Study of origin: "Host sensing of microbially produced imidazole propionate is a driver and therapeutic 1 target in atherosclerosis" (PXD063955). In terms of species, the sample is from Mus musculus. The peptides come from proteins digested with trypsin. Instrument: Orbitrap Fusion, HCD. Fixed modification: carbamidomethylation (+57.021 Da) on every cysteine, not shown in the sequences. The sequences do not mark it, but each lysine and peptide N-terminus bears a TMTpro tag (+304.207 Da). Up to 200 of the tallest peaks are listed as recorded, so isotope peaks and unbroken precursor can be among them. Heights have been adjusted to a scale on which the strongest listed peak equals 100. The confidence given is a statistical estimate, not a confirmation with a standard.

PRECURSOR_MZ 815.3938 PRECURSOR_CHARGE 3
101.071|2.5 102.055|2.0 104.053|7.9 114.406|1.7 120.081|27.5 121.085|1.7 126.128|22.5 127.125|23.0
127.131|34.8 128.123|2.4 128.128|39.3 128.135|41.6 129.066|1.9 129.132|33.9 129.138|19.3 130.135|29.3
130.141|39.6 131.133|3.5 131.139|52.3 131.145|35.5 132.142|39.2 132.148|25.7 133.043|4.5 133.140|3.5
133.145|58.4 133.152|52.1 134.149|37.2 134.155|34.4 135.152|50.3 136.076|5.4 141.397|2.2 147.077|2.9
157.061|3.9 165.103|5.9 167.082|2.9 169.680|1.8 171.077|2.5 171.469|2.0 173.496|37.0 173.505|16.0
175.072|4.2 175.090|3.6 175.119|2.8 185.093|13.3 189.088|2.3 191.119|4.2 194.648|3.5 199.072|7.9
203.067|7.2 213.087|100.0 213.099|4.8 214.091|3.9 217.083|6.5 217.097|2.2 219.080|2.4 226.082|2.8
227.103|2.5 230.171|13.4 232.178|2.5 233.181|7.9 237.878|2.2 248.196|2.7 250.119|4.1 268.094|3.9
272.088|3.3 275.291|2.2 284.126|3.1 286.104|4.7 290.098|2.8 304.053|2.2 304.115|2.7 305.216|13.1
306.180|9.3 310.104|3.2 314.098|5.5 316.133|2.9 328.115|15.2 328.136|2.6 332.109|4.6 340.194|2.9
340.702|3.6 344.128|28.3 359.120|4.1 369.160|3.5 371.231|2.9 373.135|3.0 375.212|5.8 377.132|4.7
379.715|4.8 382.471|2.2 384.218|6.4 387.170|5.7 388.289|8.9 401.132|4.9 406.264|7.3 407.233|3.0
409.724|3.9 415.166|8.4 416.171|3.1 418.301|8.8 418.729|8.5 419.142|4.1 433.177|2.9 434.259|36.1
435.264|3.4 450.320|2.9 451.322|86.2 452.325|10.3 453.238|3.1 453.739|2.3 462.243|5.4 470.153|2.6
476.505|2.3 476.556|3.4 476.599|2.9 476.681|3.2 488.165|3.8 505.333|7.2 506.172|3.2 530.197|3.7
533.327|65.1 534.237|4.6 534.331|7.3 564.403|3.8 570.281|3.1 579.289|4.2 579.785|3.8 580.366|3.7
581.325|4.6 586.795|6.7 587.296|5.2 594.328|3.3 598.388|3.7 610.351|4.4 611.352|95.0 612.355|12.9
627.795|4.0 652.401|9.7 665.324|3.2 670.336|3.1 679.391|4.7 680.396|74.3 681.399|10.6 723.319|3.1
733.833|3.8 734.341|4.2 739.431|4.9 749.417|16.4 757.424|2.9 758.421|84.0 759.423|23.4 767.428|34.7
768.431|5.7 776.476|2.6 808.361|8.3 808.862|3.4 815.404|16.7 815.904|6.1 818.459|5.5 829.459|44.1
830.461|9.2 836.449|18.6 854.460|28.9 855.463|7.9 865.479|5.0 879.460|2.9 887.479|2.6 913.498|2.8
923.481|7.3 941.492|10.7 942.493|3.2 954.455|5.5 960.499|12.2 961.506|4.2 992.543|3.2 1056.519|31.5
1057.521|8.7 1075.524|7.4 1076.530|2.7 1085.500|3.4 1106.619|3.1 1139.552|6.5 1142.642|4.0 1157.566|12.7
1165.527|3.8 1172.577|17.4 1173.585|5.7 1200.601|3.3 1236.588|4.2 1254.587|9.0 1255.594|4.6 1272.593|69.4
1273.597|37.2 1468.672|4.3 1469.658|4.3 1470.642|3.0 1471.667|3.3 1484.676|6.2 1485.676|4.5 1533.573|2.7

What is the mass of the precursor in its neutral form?
Subtract 1.00728 from the m/z and multiply the result by 3: 2443.160 Da.

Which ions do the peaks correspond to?
451.322 y1 | 611.352 y2 | 306.180 y2++ | 758.421 y3 | 379.715 y3++ | 829.459 y4 | 960.499 y5 | 1075.524 y6 | 1172.577 y7 | 586.795 y7++ | 434.259 b1 | 533.327 b2 | 680.396 b3 | 767.428 b4 | 854.460 b5 | 941.492 b6 | 1056.519 b7 | 1157.566 b8 | 1272.593 b9 | 1484.676 b11 | 594.328 y2-NH3 | 749.417 b4-H2O | 836.449 b5-H2O | 923.481 b6-H2O | 1139.552 b8-H2O | 1254.587 b9-H2O | 406.264 a1 | 505.333 a2 | 652.401 a3 | 739.431 a4 | 913.498 a6 | 147.077 internal SS-CO | 157.061 internal SS-H2O | 175.072 internal SS | 185.093 internal DP-CO | 189.088 internal DT-CO | 199.072 internal DT-H2O | 203.067 internal SD | 213.087 internal DP | 217.083 internal DT | 272.088 internal SSD-H2O | 286.104 internal SDT-H2O | 290.098 internal SSD | 304.115 internal SDT | 314.098 internal DTD-H2O | 328.115 internal DPD | 332.109 internal DTD | 344.128 internal PDM | 377.132 internal SSSD | 415.166 internal PDMA | 419.142 internal SDTD | 102.055 immonium E | 104.053 immonium M | 120.081 immonium F | 133.043 immonium C(cam) | 305.216 tag ion | 126.128 reporter | 127.125 reporter | 127.131 reporter | 128.123 reporter | 128.128 reporter | 128.135 reporter | 129.132 reporter | 129.138 reporter | 130.135 reporter | 130.141 reporter | 131.133 reporter | 131.139 reporter | 131.145 reporter | 132.142 reporter | 132.148 reporter | 133.140 reporter | 133.145 reporter | 133.152 reporter | 134.149 reporter | 134.155 reporter | 135.152 reporter | 121.085 immonium F iso1 | 214.091 internal DP iso1 | 416.171 internal PDMA iso1 | 435.264 b1 iso1 | 452.325 y1 iso1 | 534.331 b2 iso1 | 587.296 y7++ iso1 | 612.355 y2 iso1 | 681.399 b3 iso1 | 759.423 y3 iso1 | 768.431 b4 iso1 | 830.461 y4 iso1 | 855.463 b5 iso1 | 942.493 b6 iso1 | 961.506 y5 iso1 | 1057.521 b7 iso1 | 1076.530 y6 iso1 | 1173.585 y7 iso1 | 1255.594 b9-H2O iso1 | 1273.597 b9 iso1 | 1485.676 b11 iso1

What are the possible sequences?
EVFSSSDTDPDMAFCK
Probability: 99%

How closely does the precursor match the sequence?
m/z (calc) = 815.3917; error = +2.6 ppm.

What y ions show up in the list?
y1, y2, y3, y4, y5, y6 and y7.

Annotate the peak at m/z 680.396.
m/z 680.396 is assigned as b3, that is, the first 3 residues (EVF), charge 1+.

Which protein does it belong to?
Multifunctional procollagen lysine hydroxylase and glycosyltransferase LH3 (Plod3, Q9R0E1), residues 483 to 498.